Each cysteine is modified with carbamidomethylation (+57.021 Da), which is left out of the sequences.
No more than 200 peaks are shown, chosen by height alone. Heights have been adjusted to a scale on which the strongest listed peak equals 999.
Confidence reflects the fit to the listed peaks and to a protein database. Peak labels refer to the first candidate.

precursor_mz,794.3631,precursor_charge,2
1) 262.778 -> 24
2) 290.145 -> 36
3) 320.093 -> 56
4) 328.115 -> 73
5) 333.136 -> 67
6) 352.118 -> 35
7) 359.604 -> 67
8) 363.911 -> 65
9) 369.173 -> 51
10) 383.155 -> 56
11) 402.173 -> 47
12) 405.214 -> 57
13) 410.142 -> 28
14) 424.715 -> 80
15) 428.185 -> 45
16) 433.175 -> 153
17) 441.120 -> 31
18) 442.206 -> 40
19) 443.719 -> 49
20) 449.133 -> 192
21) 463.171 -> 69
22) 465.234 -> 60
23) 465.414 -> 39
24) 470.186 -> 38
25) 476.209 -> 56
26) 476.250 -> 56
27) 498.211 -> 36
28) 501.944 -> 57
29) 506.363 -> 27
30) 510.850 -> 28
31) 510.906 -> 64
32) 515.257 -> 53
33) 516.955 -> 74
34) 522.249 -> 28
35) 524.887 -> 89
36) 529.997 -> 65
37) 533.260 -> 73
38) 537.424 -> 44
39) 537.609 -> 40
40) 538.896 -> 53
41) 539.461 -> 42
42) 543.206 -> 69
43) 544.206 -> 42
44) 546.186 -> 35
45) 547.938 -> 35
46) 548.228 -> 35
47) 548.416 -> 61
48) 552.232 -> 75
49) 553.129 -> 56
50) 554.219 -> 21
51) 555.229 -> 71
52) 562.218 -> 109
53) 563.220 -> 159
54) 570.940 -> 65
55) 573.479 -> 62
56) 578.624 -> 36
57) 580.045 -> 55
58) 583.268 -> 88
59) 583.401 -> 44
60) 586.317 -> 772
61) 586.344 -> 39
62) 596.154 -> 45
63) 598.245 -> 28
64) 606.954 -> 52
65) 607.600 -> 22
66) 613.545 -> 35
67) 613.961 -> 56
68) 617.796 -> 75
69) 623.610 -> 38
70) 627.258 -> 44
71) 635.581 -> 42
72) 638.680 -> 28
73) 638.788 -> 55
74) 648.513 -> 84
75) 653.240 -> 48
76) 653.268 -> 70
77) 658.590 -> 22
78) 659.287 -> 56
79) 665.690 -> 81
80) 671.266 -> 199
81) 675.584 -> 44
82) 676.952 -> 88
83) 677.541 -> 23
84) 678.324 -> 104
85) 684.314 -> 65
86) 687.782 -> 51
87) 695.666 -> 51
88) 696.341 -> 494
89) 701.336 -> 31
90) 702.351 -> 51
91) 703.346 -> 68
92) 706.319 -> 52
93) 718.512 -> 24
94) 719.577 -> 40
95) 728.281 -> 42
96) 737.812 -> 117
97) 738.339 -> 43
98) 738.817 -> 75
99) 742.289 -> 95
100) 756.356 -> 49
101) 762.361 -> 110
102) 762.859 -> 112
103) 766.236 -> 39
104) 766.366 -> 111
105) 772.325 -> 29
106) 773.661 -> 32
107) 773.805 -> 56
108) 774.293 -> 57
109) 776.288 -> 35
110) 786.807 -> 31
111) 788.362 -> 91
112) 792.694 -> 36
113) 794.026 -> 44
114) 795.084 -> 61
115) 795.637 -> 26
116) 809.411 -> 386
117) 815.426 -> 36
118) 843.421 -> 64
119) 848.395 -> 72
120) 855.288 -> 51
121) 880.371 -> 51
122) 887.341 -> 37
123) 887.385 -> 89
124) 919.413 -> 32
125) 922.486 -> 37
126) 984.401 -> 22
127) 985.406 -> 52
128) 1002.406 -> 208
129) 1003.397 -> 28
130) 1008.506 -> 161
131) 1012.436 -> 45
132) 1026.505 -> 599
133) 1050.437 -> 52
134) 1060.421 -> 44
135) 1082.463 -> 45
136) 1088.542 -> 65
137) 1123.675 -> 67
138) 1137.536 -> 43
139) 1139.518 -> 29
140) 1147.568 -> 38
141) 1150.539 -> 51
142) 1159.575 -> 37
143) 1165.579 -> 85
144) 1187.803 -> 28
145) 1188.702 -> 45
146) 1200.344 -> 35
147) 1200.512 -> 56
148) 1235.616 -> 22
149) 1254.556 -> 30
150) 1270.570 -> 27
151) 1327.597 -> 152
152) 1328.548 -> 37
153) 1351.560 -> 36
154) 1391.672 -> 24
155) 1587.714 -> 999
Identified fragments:
586.32 → y5
701.34 → y6 +D
465.23 → y8++ +DL
1026.51 → y9 +P
1270.57 → y11 +DE
737.81 → y13++ +M(ox)G
433.18 → b4
562.22 → b5 +E
774.29 → b7 +PD
887.39 → b8 +L
1002.41 → b9 +D
1327.60 → b12 +PDI
684.31 → y6-NH3
1008.51 → y9-H2O
1137.54 → y10-H2O
984.40 → b9-H2O
762.36 → precursor-CH4SO++
1587.71 → precursor
320.09 → int M(ox)GD
328.12 → int DPD
449.13 → int M(ox)GDE
762.86 → precursor-CH4SO++ 13C
Putative peptide: LM(ox)GDEPDLDPDINK [firm, 99%]
PTMs: oxidation on M2 | Chemical formula: C66H106N16O27S | Backbone bonds with an ion: 9 of 13 | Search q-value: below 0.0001 | Precursor neutral mass: 1586.712 Da | Order not fixed by the main ion series: M2-G3, P10-I12, N13-K14

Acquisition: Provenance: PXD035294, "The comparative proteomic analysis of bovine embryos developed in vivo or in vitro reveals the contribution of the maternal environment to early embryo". The analysed material came from Bos taurus. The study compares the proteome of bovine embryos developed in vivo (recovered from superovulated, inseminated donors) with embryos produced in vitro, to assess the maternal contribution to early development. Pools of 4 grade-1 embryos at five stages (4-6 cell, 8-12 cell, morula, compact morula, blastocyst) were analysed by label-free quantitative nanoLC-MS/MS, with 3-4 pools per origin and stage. The sample: material: pool of 4 embryos; time: 8-12 cell stage. enzyme=trypsin. Measured on timsTOF.